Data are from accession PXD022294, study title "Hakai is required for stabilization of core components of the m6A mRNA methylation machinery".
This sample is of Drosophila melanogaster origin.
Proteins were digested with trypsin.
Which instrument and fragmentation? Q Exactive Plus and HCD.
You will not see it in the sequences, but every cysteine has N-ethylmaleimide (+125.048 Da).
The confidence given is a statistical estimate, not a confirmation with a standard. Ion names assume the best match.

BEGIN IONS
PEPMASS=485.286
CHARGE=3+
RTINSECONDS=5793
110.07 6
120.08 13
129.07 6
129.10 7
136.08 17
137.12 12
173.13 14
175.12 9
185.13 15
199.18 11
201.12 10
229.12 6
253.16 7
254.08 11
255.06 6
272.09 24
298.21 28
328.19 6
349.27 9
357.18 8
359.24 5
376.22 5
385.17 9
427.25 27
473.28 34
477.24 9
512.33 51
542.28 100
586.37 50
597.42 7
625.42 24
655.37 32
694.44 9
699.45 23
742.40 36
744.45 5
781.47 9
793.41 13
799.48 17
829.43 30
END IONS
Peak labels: y(1) (185.13) | y(2) (298.21) | y(3) (427.25) | y(4) (542.28) | y(5) (655.37) | y(5) 2+ (328.19) | y(6) (742.40) | y(7) (829.43) | b(3) (349.27) | b(4) (512.33) | b(5) (625.42) | b(7) (799.48) | b(6)-H2O (694.44) | b(7)-H2O (781.47) | a(5) (597.42) | internal IS-CO (173.13) | internal IS (201.12) | internal LD (229.12) | internal LVY (376.22) | imm. Y (136.08)
Likeliest peptide: K(+8)LVYISSLDELR(+10) - 0.99
Modified residues: a heavy SILAC label on K1 and a heavy SILAC label on R12
Chemical formula: C53[13C]12H110N10[15N]6O20
Calculated monoisotopic mass: 1452.8307 Da
Share of listed intensity explained: 63%
Backbone bonds with an ion: 9 of 11
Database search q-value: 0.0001
Protein: Rho GTPase-activating protein 68F (RhoGAP68F, Q9VTU3)
Species: Drosophila melanogaster
Observed mass: 1452.836 Da
Order not shown by the fragments: K1-V3